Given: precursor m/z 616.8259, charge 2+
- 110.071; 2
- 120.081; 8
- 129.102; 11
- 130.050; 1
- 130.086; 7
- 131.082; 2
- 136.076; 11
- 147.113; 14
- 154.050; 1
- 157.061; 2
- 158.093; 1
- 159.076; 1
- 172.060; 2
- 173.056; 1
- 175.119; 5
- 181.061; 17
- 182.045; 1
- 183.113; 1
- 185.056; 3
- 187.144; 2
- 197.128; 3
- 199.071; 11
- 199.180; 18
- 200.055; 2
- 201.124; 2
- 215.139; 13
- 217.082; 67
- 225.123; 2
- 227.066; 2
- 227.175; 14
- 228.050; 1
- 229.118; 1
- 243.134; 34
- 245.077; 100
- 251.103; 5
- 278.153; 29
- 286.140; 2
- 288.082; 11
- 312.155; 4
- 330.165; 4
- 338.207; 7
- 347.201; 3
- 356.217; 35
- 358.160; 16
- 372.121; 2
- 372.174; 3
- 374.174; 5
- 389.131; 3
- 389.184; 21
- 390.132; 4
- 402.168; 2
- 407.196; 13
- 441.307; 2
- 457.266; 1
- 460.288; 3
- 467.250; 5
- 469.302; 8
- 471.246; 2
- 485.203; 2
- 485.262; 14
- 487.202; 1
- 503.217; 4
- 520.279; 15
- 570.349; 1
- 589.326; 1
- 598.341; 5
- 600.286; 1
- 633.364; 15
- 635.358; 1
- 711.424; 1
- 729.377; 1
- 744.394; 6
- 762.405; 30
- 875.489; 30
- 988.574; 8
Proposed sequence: DEIIELLEMK (prob. 99%)
Elemental formula: C54H93N11O19S; Mass error: +0.2 ppm; Cleavages seen: 8 of 9; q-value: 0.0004; Stretches of unproven order: D1-E2
Interpreted peaks: 147.113 (y1), 278.153 (y2), 407.196 (y3), 520.279 (y4), 633.364 (y5), 762.405 (y6), 875.489 (y7), 988.574 (y8), 245.077 (b2), 358.160 (b3), 471.246 (b4), 600.286 (b5), 129.102 (y1-H2O), 130.086 (y1-NH3), 389.184 (y3-H2O), 744.394 (y6-H2O), 227.066 (b2-H2O), 217.082 (a2), 330.165 (a3), 199.180 (int II-CO), 215.139 (int EI-CO), 225.123 (int EI-H2O), 227.175 (int II), 243.134 (int EI), 338.207 (int EII-H2O), 356.217 (int EII), 374.174 (int LEM), 469.302 (int IIEL), 485.262 (int EIIE)

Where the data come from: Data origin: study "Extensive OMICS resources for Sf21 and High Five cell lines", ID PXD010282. The study's record names Spodoptera frugiperda and Trichoplusia ni. Conditions of this sample: strain: Sf21; material: cells; extract: tryptic peptides, high pH reversed-phase prefractionated; method: MaxQuant Andromeda peak list, HCD FTMS. Protease for the digest: trypsin. Fragments with a clear isotope pattern were recalculated as singly charged ions.